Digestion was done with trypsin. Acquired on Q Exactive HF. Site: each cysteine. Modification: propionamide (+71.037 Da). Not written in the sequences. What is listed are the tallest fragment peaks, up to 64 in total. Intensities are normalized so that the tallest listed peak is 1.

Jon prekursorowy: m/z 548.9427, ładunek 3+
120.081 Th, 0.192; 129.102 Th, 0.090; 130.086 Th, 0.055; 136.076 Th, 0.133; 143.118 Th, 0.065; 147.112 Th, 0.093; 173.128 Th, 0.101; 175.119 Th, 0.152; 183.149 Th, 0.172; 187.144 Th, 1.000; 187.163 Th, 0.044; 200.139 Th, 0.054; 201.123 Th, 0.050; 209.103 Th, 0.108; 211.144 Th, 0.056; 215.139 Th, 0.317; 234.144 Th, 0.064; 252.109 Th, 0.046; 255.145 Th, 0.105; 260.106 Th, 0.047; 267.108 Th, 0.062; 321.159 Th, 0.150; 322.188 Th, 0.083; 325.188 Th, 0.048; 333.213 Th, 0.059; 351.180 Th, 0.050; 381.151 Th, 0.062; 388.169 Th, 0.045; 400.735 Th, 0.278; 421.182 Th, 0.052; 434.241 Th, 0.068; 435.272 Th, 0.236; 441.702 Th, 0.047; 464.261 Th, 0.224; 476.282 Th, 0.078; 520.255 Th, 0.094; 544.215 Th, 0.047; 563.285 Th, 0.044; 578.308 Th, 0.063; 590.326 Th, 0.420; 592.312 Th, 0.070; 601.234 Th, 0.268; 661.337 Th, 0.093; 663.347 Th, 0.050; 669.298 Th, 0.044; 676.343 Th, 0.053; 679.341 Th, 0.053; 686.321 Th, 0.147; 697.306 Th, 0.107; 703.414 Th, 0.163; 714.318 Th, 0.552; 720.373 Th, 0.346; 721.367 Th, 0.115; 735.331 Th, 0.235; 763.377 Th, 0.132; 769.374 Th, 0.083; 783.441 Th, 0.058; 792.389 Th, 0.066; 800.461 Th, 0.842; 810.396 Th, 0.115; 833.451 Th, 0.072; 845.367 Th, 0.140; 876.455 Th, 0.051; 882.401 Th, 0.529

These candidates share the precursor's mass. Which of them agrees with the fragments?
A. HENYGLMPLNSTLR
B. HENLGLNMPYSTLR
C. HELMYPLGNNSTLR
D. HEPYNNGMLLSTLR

A, which is HENYGLMPLNSTLR. Match counts for b and y ions: 12 for A, 4 for B, 4 for C and 3 for D.

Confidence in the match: 99%
Fragment annotation: {"136.08": "imm(Y)", "175.12": "y1", "267.11": "b2", "325.19": "internal-PLN", "381.15": "b3", "400.74": "y7++", "476.28": "y4", "544.22": "b4", "590.33": "y5", "601.23": "b5", "686.32": "a6", "703.41": "y6", "714.32": "b6", "783.44": "y7-NH3", "800.46": "y7", "845.37": "b7"}
Apparently also in the isolation window: GGHVNLTMLGAMQVSK (3+, m/z 548.28): y1 147.11, y2 234.14, b3 252.11, y3 333.21, b4 351.18, b6 578.31, y5 592.31, y6 663.35, y7 720.37, b8 810.40, y8 833.45